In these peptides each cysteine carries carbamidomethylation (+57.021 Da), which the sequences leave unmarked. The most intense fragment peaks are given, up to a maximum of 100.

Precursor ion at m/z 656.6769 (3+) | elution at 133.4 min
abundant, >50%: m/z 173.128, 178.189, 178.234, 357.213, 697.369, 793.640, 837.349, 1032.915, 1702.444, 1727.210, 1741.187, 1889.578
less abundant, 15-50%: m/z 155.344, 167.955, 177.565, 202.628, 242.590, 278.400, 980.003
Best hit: unassigned

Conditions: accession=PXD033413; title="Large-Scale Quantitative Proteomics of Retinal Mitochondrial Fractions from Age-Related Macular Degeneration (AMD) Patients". Organism of origin: Homo sapiens. The sample: material: retinal pigment epithelium, organelle-enriched fraction; clinical group: early AMD (Minnesota Grading System stage 2). Proteins were cut into peptides with trypsin. Spectra were acquired on Orbitrap Fusion Lumos.